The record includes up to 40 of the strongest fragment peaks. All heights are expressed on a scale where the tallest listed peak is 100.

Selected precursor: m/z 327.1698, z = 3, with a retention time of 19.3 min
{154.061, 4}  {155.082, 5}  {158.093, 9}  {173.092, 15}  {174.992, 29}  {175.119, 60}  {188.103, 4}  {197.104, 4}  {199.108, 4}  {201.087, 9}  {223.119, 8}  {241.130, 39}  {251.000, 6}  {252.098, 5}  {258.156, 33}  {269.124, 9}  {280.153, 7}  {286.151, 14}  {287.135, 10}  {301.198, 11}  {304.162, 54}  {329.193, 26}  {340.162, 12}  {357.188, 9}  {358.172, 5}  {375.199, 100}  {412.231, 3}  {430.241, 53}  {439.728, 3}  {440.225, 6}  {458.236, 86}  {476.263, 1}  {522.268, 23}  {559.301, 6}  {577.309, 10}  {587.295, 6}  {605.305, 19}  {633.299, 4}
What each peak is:
175.12 y1 +R
304.16 y2 +E
375.20 y3 +A
188.10 y3++
522.27 y4 +F
439.73 y7++ +RAE
258.16 b2 +TR
329.19 b3 +A
458.24 b4 +E
605.31 b5 +F
158.09 y1-NH3
286.15 y2-H2O
287.14 y2-NH3
357.19 y3-H2O
358.17 y3-NH3
633.30 y5-H2O
241.13 b2-NH3
440.23 b4-H2O
587.30 b5-H2O
301.20 a3
430.24 a4
577.31 a5
173.09 internal AE-CO
201.09 internal AE
Assignment: TRAEFAER (near certain)
Formula: C41H66N14O14
Precursor error: -0.7 ppm
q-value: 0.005
Observed mass: 978.488 Da

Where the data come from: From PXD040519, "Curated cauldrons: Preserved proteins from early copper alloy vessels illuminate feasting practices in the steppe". Material from Ovis aries was analysed. Recorded for this sample: material: food residue from copper-alloy cauldron; setting: archaeological burial context. enzyme=trypsin. Instrument | Q Exactive.